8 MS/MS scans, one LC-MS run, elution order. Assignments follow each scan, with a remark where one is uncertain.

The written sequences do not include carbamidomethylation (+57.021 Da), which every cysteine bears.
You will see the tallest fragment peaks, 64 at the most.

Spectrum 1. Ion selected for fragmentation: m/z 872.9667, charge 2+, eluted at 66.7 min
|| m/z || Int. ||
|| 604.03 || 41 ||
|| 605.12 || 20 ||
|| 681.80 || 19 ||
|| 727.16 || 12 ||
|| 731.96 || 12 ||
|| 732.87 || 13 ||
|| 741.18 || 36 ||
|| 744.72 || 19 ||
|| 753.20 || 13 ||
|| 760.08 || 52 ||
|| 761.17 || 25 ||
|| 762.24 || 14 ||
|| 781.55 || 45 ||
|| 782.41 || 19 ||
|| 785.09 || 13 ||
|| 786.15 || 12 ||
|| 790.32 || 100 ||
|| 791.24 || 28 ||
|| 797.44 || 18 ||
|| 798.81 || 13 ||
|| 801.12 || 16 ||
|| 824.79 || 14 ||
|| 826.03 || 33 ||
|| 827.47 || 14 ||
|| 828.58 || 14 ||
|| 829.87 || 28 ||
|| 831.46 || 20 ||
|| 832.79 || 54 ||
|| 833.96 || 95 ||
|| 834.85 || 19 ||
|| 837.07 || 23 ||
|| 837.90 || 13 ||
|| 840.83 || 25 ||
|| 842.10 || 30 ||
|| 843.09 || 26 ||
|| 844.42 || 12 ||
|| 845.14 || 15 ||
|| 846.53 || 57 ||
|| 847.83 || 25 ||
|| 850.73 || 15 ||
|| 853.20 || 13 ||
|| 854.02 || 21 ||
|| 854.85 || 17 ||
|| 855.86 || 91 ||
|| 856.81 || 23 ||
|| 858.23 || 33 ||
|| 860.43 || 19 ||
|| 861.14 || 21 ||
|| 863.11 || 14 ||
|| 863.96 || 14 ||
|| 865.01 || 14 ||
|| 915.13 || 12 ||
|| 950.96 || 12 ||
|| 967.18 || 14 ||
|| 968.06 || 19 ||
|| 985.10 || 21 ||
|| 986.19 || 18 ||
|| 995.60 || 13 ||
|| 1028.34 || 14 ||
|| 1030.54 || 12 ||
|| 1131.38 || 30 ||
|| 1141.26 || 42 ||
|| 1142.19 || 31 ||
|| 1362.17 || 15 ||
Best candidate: unassigned
Measured neutral mass: 1743.919 Da

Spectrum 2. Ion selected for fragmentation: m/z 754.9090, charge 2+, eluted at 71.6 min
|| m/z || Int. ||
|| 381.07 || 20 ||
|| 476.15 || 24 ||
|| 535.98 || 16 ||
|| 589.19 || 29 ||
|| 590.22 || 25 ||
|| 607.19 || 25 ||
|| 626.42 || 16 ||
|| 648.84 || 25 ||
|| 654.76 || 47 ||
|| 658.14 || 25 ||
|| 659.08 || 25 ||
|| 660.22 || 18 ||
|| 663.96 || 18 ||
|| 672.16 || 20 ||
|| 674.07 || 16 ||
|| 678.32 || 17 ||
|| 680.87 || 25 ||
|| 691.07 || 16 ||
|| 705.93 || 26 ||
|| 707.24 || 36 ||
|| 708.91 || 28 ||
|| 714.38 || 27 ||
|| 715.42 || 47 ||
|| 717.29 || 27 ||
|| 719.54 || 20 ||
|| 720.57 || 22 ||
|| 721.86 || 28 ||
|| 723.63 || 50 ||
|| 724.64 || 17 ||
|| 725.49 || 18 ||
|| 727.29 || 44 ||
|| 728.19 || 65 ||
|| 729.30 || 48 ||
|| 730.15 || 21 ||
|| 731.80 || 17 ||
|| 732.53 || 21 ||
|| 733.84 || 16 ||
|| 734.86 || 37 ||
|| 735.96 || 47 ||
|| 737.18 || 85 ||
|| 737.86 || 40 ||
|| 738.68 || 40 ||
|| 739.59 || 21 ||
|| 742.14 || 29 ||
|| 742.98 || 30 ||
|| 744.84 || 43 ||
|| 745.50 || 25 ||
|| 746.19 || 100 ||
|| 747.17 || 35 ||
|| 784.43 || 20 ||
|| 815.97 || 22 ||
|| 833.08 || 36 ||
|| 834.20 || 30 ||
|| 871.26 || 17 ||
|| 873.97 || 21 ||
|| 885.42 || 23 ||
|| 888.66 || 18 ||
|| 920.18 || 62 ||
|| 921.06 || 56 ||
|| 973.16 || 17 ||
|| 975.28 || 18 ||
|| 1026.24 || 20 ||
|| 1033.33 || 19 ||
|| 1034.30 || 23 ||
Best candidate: LSFQLSSPLGNAFK [70%]
Measured neutral mass: 1507.803 Da
Peak labels:
  535.98 y5
  746.19 y7
  833.08 y8
  920.18 y9
  1033.33 y10
  654.76 y12^2
  476.15 b4
  589.19 b5
  973.16 b9
  658.14 b6-H2O
  747.17 y7 isotope

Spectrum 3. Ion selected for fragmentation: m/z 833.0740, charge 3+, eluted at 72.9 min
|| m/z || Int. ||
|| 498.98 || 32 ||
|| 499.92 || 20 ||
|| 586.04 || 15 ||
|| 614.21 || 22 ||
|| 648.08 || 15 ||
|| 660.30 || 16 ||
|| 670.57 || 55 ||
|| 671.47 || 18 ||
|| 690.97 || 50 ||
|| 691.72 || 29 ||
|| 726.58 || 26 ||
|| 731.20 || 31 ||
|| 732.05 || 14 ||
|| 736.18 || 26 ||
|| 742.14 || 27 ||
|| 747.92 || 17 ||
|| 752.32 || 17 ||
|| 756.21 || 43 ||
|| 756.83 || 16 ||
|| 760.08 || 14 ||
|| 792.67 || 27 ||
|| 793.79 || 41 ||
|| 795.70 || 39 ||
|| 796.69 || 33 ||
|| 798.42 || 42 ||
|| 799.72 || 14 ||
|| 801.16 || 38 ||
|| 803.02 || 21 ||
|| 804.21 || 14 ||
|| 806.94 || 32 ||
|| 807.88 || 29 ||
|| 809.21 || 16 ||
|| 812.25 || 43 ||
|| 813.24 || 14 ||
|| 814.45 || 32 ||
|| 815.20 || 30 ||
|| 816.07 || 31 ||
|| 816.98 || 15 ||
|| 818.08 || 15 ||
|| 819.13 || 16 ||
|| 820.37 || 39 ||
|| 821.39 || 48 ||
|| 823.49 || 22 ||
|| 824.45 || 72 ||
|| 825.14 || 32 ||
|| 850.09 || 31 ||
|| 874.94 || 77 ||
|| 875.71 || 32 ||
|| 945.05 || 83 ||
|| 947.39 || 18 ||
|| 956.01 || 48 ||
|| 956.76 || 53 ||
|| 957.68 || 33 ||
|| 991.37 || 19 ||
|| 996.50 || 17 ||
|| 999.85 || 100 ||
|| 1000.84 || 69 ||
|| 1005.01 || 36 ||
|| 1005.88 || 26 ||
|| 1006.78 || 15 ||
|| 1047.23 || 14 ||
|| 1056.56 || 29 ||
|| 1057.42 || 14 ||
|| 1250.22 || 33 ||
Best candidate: [+27.9949]-VEELSYTGSYLDIEKPINAGDR [80%]
Measured neutral mass: 2496.200 Da
Peak labels:
  614.21 y11^2
  752.32 y13^2
  824.45 y15^2
  874.94 y16^2
  956.76 y17^2
  1056.56 y19^2
  747.92 y20^3
  814.45 b14^2

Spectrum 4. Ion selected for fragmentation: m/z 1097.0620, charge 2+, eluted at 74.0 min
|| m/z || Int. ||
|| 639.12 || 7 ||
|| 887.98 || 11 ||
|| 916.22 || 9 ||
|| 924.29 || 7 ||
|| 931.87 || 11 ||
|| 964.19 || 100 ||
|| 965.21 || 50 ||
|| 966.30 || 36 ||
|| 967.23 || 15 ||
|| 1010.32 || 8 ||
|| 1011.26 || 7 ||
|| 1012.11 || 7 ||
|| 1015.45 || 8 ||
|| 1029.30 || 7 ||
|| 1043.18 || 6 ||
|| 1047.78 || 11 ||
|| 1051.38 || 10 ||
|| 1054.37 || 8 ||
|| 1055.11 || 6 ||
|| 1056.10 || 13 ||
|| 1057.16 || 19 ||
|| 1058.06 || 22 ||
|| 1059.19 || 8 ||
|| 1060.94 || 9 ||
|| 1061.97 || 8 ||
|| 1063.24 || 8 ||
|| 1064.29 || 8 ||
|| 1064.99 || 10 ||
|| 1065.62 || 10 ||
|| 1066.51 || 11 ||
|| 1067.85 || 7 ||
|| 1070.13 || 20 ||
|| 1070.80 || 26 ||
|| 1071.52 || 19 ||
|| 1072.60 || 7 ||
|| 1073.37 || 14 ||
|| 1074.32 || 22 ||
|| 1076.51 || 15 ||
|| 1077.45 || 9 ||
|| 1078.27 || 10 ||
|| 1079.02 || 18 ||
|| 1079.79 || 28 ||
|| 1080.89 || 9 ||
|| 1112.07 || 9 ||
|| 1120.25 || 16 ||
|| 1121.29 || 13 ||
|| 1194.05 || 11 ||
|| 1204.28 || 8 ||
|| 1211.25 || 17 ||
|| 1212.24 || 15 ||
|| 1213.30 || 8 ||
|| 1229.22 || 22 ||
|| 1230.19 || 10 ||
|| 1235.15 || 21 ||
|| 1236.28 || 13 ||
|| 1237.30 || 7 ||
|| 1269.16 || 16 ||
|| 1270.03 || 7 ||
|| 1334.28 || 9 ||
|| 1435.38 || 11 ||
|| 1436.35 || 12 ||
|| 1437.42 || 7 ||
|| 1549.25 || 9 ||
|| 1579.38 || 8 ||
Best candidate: SSGVN[+0.9840]AGALTVDGVPIDSYLTR [60%]
Measured neutral mass: 2192.109 Da
Peak labels:
  639.12 y5
  964.19 y8
  1063.24 y9
  1120.25 y10
  1235.15 y11
  1334.28 y12
  1435.38 y13
  931.87 y18^2
  1073.37 b12
  1229.22 b14
  1055.11 b12-H2O
  1056.10 b12-NH3
  1211.25 b14-H2O
  965.21 y8 isotope
  1121.29 y10 isotope
  1230.19 b14 isotope
  1236.28 y11 isotope
  1436.35 y13 isotope

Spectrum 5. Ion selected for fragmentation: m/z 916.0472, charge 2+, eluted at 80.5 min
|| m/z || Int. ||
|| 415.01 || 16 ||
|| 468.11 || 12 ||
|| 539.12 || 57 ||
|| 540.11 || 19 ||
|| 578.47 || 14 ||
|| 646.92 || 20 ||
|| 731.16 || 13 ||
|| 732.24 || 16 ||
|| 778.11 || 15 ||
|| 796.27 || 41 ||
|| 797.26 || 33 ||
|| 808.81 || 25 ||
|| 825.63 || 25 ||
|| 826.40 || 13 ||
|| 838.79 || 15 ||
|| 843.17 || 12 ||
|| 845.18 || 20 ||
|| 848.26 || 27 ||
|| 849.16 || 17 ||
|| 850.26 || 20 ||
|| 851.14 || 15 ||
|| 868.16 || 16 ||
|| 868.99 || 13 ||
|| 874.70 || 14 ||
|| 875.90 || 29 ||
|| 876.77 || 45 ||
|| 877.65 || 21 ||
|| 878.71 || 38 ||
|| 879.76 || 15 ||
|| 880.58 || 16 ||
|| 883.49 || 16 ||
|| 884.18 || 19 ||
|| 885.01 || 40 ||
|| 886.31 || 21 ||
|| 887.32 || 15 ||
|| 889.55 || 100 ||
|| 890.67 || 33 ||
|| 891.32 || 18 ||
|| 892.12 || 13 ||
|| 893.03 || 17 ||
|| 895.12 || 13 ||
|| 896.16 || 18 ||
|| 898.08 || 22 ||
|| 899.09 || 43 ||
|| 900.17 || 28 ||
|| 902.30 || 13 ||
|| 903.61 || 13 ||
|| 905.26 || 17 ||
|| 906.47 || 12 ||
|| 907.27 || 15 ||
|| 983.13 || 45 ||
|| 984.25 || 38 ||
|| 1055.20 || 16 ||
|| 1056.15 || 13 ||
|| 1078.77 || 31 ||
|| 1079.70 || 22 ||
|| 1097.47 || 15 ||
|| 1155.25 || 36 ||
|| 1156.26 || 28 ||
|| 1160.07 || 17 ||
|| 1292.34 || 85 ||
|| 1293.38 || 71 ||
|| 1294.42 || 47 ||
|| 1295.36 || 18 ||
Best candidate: no reliable match
Measured neutral mass: 1830.080 Da

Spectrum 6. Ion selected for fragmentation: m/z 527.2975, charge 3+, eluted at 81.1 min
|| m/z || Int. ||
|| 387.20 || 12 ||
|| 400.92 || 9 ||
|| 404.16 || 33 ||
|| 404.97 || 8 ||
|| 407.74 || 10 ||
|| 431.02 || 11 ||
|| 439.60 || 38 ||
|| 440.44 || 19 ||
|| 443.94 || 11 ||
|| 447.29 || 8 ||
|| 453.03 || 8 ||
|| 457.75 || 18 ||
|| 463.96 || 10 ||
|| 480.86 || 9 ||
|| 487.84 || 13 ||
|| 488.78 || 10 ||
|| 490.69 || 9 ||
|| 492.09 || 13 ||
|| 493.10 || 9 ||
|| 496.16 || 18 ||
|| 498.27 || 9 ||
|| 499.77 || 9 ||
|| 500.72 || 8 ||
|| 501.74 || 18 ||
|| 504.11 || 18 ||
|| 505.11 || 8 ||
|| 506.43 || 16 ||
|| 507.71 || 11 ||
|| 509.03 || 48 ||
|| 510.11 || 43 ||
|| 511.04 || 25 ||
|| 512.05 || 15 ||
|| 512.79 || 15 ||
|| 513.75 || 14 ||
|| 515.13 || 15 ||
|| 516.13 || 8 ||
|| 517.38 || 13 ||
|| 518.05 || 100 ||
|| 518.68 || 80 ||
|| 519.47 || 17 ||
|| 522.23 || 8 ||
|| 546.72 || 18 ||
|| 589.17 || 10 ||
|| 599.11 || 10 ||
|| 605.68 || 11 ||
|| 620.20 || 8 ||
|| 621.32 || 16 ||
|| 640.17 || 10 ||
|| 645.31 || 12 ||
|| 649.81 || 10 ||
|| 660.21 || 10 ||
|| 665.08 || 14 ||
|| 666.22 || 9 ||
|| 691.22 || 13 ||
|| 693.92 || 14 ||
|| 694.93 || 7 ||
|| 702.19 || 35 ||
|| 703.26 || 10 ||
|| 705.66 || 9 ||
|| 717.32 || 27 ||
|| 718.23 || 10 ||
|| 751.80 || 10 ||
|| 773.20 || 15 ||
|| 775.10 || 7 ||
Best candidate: M[+15.9949]ATFVGAIAITDLIK [50%]
Measured neutral mass: 1578.871 Da
Peak labels:
  589.17 y5
  702.19 y6
  773.20 y7
  387.20 y7^2
  507.71 y10^2
  404.16 b8^2
  439.60 b9^2
  496.16 b10^2
  546.72 b11^2
  717.32 b14^2 or y14^2
  703.26 y6 isotope

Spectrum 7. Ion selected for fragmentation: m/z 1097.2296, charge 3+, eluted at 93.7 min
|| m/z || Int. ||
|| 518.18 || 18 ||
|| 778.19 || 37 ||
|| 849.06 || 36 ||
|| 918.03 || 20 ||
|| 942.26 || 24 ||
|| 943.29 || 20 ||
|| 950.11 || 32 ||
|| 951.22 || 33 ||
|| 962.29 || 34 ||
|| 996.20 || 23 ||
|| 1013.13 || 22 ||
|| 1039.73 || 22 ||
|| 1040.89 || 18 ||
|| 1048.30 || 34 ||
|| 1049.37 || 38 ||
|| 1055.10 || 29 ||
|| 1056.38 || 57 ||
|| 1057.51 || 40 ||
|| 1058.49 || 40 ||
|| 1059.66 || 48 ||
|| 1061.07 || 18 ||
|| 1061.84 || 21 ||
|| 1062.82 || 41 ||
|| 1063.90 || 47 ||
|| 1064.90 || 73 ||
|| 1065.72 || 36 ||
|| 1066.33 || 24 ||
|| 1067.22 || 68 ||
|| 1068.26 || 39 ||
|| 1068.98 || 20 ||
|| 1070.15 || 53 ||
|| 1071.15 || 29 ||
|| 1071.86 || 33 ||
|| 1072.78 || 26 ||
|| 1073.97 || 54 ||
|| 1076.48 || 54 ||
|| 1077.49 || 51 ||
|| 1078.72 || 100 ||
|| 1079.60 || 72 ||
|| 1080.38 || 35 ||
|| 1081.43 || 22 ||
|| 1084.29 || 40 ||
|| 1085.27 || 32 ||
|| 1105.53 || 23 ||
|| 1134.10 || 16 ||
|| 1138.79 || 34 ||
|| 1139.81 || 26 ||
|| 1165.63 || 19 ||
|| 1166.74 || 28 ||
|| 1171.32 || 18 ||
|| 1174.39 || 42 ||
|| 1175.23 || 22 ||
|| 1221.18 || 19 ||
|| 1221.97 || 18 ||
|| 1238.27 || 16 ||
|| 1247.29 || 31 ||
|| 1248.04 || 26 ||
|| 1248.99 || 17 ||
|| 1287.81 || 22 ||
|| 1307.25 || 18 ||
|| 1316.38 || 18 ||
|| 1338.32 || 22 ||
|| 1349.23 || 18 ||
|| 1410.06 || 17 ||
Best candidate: TGLISSVGNLAAPVEEW[+15.9949]TVGGTALTALM[+15.9949]DVER [35%]
Measured neutral mass: 3288.667 Da
Peak labels:
  518.18 y4
  778.19 y6
  849.06 y7
  950.11 y8
  1349.23 y13
  1055.10 y19^2
  1138.79 y21^2
  1174.39 y22^2
  1287.81 y24^2
  1316.38 y25^2
  1410.06 y27^2
  942.26 b10
  1084.29 b12
  1078.72 b22^2
  1221.18 b25^2
  1066.33 b12-H2O
  1085.27 b12 isotope

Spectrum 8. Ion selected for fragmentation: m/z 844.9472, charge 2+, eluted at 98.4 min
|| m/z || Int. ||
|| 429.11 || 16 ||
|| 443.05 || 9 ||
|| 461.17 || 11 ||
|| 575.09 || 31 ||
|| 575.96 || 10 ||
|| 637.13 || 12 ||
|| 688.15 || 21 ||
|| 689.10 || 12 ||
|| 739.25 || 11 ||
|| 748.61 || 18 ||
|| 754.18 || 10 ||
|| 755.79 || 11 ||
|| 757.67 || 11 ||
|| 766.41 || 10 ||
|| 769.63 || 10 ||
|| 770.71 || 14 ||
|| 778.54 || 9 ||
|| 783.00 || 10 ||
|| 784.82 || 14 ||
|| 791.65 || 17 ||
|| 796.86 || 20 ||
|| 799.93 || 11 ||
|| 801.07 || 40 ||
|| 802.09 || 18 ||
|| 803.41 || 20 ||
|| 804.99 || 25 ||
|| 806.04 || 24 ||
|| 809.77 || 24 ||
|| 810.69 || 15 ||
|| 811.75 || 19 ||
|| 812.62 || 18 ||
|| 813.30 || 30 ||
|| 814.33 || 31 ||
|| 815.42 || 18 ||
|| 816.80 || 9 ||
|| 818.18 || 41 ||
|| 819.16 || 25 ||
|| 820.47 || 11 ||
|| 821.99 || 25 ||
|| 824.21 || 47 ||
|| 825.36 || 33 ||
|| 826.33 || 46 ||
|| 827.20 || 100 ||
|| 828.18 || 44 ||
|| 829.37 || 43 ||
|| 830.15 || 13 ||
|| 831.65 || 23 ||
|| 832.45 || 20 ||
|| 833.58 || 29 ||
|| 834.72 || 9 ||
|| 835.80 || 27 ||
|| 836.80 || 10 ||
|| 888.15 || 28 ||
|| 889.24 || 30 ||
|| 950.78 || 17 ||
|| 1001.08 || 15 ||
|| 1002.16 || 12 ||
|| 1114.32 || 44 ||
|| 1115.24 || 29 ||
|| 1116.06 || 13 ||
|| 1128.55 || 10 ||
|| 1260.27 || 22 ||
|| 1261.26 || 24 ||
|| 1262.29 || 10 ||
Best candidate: IDLSPFQSLINSLQN [20%] or GSRCINIAKINSNNK [10%]
Measured neutral mass: 1687.880 Da
Peak labels under the best match:
  575.09 y5
  688.15 y6
  801.07 y7
  1260.27 y11
  429.11 b4
  1001.08 b9
  1114.32 b10
  888.15 y8 or b8
  835.80 p-H2O^2
  575.96 y5 isotope
  689.10 y6 isotope
  802.09 y7 isotope
  1002.16 b9 isotope
  1115.24 b10 isotope

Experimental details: Digestion of the proteins employed trypsin. The experiment used CID for fragmentation. The fragment scans are low resolution (about ±0.5 m/z).